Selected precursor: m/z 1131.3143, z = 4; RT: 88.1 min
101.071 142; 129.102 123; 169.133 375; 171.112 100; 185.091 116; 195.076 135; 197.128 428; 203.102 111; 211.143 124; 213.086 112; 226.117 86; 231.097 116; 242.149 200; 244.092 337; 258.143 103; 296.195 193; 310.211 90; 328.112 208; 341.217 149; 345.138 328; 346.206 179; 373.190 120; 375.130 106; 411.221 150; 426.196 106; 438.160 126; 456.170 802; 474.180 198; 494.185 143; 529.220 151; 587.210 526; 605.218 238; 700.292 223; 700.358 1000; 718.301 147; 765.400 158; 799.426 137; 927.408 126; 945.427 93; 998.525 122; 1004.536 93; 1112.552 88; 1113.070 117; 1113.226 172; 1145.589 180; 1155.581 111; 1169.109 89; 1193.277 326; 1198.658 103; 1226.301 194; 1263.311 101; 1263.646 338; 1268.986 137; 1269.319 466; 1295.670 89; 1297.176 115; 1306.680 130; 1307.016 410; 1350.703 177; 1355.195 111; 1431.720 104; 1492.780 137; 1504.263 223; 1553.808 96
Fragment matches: 700.358 [y6], 456.170 [b4-H2O], 587.210 [b5-H2O], 1269.319 [y33 3+ iso1], 197.128 [int(VP)], 1307.016 [y34 3+ iso1], 169.133 [int(VP-CO)], 244.092 [int(DQ)], 345.138 [int(TDQ)], 1193.277 [y31 3+], 605.218 [b5], 700.292 [b6-H2O], 1504.263 [y26 2+], 328.112 [b3-H2O], 242.149 [int(LQ)], 474.180 [b4], 1226.301 [y32 3+], 1145.589 [y10], 346.206 [y3], 765.400 [y13 2+], 341.217 [int(LQV)], 718.301 [b6], 101.071 [immonium Q], 1268.986 [y33 3+], 799.426 [y7], 1306.680 [y34 3+], 129.102 [y1-H2O], 373.190 [int(QML)], 1113.070 [y19 2+ iso1], 231.097 [b2], 1297.176 [y22 2+], 213.086 [b2-H2O], 203.102 [a2], 1155.581 [y30 3+], 375.130 [int(DQM)], 426.196 [int(PQEA)], 258.143 [y2-NH3], 171.112 [int(LG)], 945.427 [b8], 1169.109 [y20 2+], 1112.552 [y19 2+], 226.117 [int(PQ)]
Sequence: ETDQMLQVLQESLGELDKQLTTYLTDRIDAFQVPQEAQK (probable, 90%)
Chemical formula: C196H317N51O69S
Calculated mass: 4521.2585 Da
Intensity explained: 76%
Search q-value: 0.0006
Organism: Homo sapiens
Neutral mass: 4521.228 Da
Order taken from the database: E1-T2, D3-Q4, Q10-L13, G14-D17, K18-Q19, T21-D26, R27-D29, A30-Q32, P34-E36, A37-K39

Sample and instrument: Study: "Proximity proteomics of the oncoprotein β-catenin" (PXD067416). The sample was taken from Homo sapiens. Sample details: strain: HEK293T; material: cells, streptavidin pull-down of biotinylated proteins; treatment: biotin; dose: 500 µM biotin; time: 3 h biotin labelling; medium: DMEM with 10% fetal bovine serum. Enzyme: trypsin. MS2 spectra: HCD, acquired on LTQ Orbitrap Velos.